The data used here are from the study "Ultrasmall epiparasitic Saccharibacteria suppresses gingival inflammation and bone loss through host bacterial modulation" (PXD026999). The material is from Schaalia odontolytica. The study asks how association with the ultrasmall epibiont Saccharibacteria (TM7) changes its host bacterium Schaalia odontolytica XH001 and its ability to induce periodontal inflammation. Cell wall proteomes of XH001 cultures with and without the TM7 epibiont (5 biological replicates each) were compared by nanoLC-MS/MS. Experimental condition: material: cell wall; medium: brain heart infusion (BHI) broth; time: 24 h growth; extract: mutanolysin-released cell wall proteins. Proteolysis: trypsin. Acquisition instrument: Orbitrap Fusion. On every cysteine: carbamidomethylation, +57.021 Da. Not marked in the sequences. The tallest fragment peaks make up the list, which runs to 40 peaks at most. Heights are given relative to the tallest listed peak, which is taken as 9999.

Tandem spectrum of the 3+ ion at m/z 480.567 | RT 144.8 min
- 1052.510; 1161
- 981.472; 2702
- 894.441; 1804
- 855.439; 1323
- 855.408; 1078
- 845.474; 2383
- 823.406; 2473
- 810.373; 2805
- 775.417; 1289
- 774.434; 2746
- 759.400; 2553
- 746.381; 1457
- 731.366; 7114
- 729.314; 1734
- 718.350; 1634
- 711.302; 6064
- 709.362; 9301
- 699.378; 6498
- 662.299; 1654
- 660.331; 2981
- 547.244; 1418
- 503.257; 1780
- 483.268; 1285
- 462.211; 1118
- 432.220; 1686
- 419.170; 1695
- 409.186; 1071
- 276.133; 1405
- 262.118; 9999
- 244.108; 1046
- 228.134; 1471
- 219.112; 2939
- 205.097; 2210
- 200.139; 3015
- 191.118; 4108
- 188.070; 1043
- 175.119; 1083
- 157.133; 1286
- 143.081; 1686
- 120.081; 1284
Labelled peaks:
* 709.362 = y6
* 810.373 = b10-H2O
* 981.472 = y9
* 823.406 = y7
* 894.441 = y8
* 143.081 = b2
* 483.268 = y4
* 1052.510 = y10
Proposed sequence: AAGSTASANPEAQHK, 0.99
Precursor neutral mass: 1438.679 Da | Order not fixed by the main ion series: G3-T5, P10-E11, A12-K15